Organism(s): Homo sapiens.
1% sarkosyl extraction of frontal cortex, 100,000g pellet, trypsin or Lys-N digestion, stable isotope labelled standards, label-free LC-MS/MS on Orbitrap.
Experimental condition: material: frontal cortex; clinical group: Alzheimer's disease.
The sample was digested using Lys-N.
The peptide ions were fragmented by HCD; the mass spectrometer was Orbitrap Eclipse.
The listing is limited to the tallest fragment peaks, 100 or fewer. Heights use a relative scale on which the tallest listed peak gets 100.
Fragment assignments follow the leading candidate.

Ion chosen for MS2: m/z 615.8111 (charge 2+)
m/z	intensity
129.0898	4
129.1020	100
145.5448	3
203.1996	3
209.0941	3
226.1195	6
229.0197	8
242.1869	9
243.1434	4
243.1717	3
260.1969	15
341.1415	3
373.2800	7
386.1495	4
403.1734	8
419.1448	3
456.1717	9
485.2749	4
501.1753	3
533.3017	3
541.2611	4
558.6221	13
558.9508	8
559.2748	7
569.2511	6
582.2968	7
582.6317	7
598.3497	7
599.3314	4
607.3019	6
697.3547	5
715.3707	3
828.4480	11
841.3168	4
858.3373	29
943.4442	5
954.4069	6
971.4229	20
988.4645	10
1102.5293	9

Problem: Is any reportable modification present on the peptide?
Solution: Yes: carbamidomethylation on C3.

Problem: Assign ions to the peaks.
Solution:
- 260.1969: y2
- 373.2800: y3
- 828.4480: y7
- 988.4645: y8
- 1102.5293: y9
- 243.1434: b2
- 403.1734: b3
- 858.3373: b7
- 971.4229: b8
- 242.1869: y2-H2O
- 243.1717: y2-NH3
- 598.3497: y5-H2O
- 599.3314: y5-NH3
- 226.1195: b2-NH3
- 386.1495: b3-NH3
- 841.3168: b7-NH3
- 954.4069: b8-NH3
- 541.2611: b9-H2O++
- 607.3019: p-NH3++
- 456.1717: int(PDQD)
- 501.1753: int(C(cam)PDQ)
- 569.2511: int(PDQDL)
- 697.3547: int(PDQDLK)

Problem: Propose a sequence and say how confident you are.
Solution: KNC(cam)PDQDLKI
Est. probability: 99%

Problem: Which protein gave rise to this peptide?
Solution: Calcium-dependent secretion activator 1 (CADPS, Q9ULU8), residues 501 to 510.

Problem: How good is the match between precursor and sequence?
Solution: Calculated m/z 615.8110 implies an error of +0.2 ppm.